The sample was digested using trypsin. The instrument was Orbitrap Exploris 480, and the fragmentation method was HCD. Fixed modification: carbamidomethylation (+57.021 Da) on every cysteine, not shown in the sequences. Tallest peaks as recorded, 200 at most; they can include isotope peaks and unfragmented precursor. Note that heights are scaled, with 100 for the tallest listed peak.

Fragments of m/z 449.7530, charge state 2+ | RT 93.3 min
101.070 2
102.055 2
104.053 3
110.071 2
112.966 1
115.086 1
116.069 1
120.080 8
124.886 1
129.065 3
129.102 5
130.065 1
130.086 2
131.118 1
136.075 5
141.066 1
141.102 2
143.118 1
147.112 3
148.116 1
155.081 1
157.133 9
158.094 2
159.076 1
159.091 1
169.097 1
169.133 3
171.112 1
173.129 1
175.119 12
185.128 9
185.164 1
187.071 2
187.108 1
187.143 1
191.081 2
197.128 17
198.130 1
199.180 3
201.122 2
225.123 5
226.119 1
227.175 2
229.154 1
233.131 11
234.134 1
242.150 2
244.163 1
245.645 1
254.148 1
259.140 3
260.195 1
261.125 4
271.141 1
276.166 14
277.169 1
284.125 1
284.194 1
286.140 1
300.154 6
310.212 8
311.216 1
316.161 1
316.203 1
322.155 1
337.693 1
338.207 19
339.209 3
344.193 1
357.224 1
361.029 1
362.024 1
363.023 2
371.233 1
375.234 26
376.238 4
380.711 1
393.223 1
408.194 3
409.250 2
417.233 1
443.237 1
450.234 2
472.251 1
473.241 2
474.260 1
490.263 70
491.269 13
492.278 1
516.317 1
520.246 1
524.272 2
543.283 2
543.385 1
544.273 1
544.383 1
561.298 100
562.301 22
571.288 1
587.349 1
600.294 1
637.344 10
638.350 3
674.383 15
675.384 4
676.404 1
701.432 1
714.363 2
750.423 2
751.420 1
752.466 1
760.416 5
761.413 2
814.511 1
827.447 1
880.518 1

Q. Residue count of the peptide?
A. It has 8 residues.

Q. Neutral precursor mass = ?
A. First m/z − 1.00728, then × 2: 897.491 Da.

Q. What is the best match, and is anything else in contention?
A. [Gln->pyro-Glu]-QIIADVTR - high, 99%

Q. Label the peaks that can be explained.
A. {"175.119": "y1", "276.166": "y2", "375.234": "y3", "490.263": "y4", "561.298": "y5", "674.383": "y6", "337.693": "y6 2+", "225.123": "b2", "338.207": "b3", "524.272": "b5", "158.094": "y1-NH3", "259.140": "y2-NH3", "357.224": "y3-H2O", "472.251": "y4-H2O", "543.283": "y5-H2O", "544.273": "y5-NH3", "197.128": "a2", "310.212": "a3", "157.133": "int. IA-CO", "159.076": "int. AD-CO", "173.129": "int. VT-CO", "185.128": "int. IA", "187.071": "int. AD", "199.180": "int. II-CO", "201.122": "int. VT", "227.175": "int. II", "286.140": "int. ADV", "300.154": "int. IAD", "101.070": "Q immonium", "198.130": "a2 13C", "277.169": "y2 13C", "311.216": "a3 13C", "339.209": "b3 13C", "376.238": "y3 13C", "491.269": "y4 13C", "562.301": "y5 13C", "675.384": "y6 13C"}

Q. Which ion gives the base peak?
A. The peak at m/z 561.298 is y5: the last 5 residues (ADVTR), charge 1+.

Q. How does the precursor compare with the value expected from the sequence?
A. The error is -0.6 ppm relative to the theoretical m/z of 449.7533.